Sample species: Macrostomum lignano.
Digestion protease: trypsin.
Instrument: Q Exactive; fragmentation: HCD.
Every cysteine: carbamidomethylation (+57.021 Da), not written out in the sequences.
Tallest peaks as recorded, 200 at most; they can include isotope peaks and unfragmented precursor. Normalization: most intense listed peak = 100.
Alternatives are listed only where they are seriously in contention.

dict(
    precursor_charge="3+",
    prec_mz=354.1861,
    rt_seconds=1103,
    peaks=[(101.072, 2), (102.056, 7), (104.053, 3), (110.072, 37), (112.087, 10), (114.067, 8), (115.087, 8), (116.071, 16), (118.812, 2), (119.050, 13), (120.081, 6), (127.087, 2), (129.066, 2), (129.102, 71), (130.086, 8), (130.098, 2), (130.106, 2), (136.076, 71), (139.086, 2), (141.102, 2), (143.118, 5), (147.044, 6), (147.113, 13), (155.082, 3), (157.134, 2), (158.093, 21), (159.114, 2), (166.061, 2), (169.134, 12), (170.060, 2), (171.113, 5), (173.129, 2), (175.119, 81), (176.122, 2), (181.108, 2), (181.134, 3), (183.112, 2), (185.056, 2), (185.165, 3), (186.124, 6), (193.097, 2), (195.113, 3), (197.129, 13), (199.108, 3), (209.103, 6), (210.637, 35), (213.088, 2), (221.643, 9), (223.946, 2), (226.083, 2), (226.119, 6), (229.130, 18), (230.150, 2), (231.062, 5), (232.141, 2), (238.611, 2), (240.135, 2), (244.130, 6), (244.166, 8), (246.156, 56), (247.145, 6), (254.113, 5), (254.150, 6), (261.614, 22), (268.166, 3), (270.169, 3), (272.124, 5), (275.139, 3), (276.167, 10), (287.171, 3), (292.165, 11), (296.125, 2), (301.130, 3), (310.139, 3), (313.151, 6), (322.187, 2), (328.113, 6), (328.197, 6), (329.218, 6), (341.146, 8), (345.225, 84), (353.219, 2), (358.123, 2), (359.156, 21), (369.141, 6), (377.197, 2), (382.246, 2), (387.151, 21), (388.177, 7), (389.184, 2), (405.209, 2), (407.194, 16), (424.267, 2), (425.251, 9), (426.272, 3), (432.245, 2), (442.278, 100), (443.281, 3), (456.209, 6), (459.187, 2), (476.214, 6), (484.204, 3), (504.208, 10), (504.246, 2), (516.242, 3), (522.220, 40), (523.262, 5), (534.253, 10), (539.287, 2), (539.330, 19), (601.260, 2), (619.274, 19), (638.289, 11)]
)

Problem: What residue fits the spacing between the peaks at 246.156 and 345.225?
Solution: Between the peaks lies a gap of 99.069, matching valine (V), for which the residue mass is 99.068.

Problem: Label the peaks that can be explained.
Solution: y1 at 175.119 | y2 at 246.156 | y3 at 345.225 | y4 at 442.278 | y4++ at 221.643 | y5 at 539.330 | y5++ at 270.169 | b2 at 292.165 | b3 at 407.194 | b4 at 522.220 | b4++ at 261.614 | b5 at 619.274 | b5++ at 310.139 | y1-NH3 at 158.093 | y2-NH3 at 229.130 | y3-NH3 at 328.197 | y4-H2O at 424.267 | y4-NH3 at 425.251 | b2-NH3 at 275.139 | b4-H2O at 504.208 | b5-H2O at 601.260 | internal-VA-CO at 143.118 | internal-PV-CO at 169.134 | internal-VA at 171.113 | internal-PP at 195.113 | internal-PV at 197.129 | internal-DP at 213.088 | internal-DD at 231.062 | internal-KD at 244.130 | internal-PVA at 268.166 | internal-DDP at 328.113 | internal-KDD at 359.156 | internal-KDDP at 456.209 | immonium R-NH3 at 112.087 | immonium Y at 136.076 | y1 iso1 at 176.122 | y4 iso1 at 443.281

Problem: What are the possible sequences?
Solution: YKDDPPVAR - fairly confident, 90%; alternatively KYDDPPVAR - doubtful, 5%